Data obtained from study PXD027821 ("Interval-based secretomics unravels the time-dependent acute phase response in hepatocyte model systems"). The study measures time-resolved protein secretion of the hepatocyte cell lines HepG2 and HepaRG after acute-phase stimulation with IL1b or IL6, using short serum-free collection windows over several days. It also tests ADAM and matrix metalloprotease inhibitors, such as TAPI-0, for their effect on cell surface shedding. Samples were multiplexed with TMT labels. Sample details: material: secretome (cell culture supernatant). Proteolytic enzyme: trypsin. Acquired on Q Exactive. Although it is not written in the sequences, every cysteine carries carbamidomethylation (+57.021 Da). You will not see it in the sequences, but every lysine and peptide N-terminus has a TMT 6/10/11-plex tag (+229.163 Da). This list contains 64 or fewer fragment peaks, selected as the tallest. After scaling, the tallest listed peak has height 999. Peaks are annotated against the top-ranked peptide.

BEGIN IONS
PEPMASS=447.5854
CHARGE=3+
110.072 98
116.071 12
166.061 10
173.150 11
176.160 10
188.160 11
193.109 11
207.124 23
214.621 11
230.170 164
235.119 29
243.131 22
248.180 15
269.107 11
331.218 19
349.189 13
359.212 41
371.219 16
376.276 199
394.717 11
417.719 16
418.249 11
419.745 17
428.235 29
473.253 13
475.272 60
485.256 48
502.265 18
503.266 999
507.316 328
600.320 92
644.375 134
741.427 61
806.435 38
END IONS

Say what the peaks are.
110.072 H immonium, 207.124 int. PH-CO, 230.170 whole tag, 235.119 int. PH, 269.107 int. HM, 331.218 a1, 359.212 b1, 371.219 y4^2, 376.276 y1, 417.719 b6^2, 418.249 a2, 419.745 y5^2, 428.235 b2-H2O, 475.272 a3, 485.256 b3-H2O, 503.266 b3, 507.316 y2, 600.320 b4, 644.375 y3, 741.427 y4

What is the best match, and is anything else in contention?
ESGPPHMK - firm

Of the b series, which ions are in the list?
b1, b3, b4 and b6.

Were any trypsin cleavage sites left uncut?
No.